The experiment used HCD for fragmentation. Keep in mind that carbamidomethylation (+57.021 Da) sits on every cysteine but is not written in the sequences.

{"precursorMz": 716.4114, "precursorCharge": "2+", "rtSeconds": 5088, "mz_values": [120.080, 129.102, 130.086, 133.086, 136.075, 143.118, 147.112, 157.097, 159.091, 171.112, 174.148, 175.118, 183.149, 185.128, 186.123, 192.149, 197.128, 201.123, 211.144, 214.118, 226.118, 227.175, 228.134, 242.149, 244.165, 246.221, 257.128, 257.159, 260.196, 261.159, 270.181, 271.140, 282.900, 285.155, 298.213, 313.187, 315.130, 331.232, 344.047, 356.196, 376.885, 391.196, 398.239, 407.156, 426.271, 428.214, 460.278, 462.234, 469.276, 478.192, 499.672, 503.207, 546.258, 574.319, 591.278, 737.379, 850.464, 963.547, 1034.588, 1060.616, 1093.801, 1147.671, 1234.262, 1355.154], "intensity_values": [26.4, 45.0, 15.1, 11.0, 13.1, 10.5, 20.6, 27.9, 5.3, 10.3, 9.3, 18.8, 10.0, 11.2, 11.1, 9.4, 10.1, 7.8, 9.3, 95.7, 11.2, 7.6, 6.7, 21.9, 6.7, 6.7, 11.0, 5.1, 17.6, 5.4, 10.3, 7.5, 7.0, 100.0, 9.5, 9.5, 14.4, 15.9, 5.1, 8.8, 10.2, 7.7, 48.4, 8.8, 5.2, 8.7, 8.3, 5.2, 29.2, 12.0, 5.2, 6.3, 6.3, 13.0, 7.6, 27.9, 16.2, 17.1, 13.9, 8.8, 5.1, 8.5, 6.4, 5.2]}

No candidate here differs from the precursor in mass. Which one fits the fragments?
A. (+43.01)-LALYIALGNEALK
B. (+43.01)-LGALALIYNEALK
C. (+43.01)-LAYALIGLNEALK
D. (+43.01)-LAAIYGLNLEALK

B
For the b and y ions, the match counts are 7 for A, 15 for B, 9 for C and 6 for D.

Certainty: high, 99%
Annotated peaks: 285.155 b3, 214.118 b2, 398.239 b4, 129.102 a1, 469.276 b5, 157.097 b1, 737.379 y6, 242.149 int GAL, 147.112 y1, 260.196 y2, 963.547 y8, 850.464 y7, 331.232 y3, 130.086 y1-17, 315.130 int NEA, 1034.588 y9, 136.075 imm Y, 574.319 y5, 478.192 int YNEA, 185.128 int AL, 186.123 a2, 298.213 int LAL, 313.187 int GALA, 407.156 int YNE, 428.214 int NEAL, 1147.671 y10, 460.278 y4, 391.196 int IYN, 227.175 int LI, 257.159 a3